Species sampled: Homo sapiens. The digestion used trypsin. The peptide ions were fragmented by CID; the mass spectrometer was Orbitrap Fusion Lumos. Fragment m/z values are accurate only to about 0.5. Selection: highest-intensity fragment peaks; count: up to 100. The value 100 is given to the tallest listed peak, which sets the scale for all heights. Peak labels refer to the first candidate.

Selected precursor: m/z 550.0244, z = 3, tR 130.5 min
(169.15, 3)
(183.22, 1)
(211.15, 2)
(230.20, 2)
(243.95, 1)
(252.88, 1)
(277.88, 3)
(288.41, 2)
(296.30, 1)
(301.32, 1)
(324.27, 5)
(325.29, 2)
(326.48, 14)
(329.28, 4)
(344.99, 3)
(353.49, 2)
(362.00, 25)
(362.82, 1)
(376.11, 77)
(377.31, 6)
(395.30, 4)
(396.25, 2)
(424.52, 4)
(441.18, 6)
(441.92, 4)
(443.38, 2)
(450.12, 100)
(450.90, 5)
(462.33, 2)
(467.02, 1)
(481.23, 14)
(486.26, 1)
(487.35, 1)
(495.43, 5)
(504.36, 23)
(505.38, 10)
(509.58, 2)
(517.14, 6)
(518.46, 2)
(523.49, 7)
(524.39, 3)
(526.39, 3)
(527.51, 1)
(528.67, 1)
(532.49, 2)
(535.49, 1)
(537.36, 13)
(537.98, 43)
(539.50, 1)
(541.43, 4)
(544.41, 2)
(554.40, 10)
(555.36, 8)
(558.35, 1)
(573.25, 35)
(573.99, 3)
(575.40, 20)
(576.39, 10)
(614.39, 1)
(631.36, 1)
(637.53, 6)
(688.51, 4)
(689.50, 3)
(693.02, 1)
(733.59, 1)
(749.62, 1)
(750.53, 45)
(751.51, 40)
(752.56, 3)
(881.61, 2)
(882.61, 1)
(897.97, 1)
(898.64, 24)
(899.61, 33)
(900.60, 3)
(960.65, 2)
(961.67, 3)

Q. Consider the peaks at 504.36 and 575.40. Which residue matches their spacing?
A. The gap is 71.04, which matches alanine (A), residue mass 71.04.

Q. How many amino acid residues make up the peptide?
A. Number of residues: 11.

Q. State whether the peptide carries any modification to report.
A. Yes - a TMT 6/10/11-plex tag on the N-terminus and a TMT 6/10/11-plex tag on K11.

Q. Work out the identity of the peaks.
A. 504.36 -> y2 | 575.40 -> y3 | 688.51 -> y4 | 898.64 -> y6 | 450.12 -> y6^2 | 329.28 -> b1 | 554.40 -> b3 | 326.48 -> b4^2 | 750.53 -> b5 | 376.11 -> b5^2 | 960.65 -> b7 | 481.23 -> b7^2 | 573.25 -> b9^2 | 526.39 -> a3 | 537.36 -> b8^2 or b3-17 | 505.38 -> y2 iso1 | 576.39 -> y3 iso1

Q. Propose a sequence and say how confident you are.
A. [TMT6plex]-VPQPVPLIAQK[TMT6plex], probability 0.99

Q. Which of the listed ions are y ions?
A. y2, y3, y4 and y6.

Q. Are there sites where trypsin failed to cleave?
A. Zero.

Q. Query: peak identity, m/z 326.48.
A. m/z 326.48, ion b4^2, the first 4 residues (VPQP), charge 2+.